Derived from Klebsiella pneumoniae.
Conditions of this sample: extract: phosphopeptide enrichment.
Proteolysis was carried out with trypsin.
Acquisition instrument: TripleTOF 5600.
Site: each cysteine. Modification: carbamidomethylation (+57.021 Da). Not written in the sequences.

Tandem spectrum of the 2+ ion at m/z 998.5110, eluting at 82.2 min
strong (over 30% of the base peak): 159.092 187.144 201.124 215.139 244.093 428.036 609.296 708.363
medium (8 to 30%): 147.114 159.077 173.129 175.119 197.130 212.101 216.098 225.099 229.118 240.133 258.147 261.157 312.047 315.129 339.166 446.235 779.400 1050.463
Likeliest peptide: TLANELADEFLAVYNANK
Estimated confidence: fairly high, 90%
Formula: C89H138N22O30
Calculated monoisotopic mass: 1994.9949 Da
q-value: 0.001
Measured neutral mass: 1995.007 Da
Marked peaks:
147.11: y1
261.16: y2
446.24: y4
609.30: y5
708.36: y6
779.40: y7
215.14: b2
197.13: b2-H2O
187.14: a2
216.10: NE-CO internal
244.09: NE internal
315.13: ANE internal